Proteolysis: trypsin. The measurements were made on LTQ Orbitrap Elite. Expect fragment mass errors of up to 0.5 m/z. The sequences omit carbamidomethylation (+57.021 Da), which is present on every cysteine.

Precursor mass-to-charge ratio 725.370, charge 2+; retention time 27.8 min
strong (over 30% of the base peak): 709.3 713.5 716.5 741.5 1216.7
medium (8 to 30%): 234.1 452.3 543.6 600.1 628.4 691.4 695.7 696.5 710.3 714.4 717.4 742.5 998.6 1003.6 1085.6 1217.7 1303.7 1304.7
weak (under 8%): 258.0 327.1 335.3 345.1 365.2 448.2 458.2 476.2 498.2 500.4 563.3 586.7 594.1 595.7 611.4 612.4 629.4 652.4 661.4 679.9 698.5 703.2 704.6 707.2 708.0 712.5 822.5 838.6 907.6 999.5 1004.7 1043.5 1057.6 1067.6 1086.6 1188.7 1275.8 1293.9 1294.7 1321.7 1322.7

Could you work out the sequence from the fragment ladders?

For the precursor at m/z 725.370 in charge state 2+, the neutral mass is 1448.725 Da.

y series, read from the C-terminus, starting from water plus a proton (19.018):
y2 234.1: +215.1 = a gap consistent with K/Q + S, or N + T
y3 365.2: +131.1 = M
y4 452.3: +87.1 = S
y5 612.4: +160.1 = C(+57.02)
y6 709.3: +96.9 = P
y7 822.5: +113.2 = L/I
From the last y ion to the intact peptide (MH+): 627.2 = an unassigned stretch

b series, N-terminal end first, starting from the mass of a proton (1.007):
b ion 500.4: +499.4 = an unassigned stretch
b ion 628.4: +128.0 = K/Q
b ion 741.5: +113.1 = L/I
b ion 838.6: +97.1 = P
b ion 998.6: +160.0 = C(+57.02)
b ion 1085.6: +87.0 = S
b ion 1216.7: +131.1 = M
b ion 1303.7: +87.0 = S
From the last b ion to the whole peptide (MH+ - H2O): 128.0 = K/Q

Together the steps give [gap 499.4](K/Q)LPCSMS(K/Q), with each open stretch written as its mass. I and L are not distinguished.

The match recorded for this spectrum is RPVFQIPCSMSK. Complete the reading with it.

- RPVF: calculated 499.291, observed 499.4
Whole peptide: calculated 1448.727 Da, measured 1448.725.

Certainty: 99%
Interpreted peaks: 234.1 -> y2+; 335.3 -> b3-H2O+; 365.2 -> y3+; 452.3 -> y4+; 500.4 -> b4+; 543.6 -> b9++; 611.4 -> b5-NH3+; 612.4 -> y5+; 628.4 -> b5+; 629.4 -> b5+ isotope; 691.4 -> y6-H2O+; 709.3 -> y6+; 710.3 -> y6+ isotope; 713.5 -> a6+; 716.5 -> precursor-H2O++; 741.5 -> b6+; 742.5 -> b6+ isotope; 822.5 -> y7+; 838.6 -> b7+; 998.6 -> b8+; 999.5 -> b8+ isotope; 1057.6 -> a9+; 1067.6 -> b9-H2O+; 1085.6 -> b9+; 1086.6 -> b9+ isotope; 1216.7 -> b10+; 1217.7 -> b10+ isotope; 1303.7 -> b11+; 1304.7 -> b11+ isotope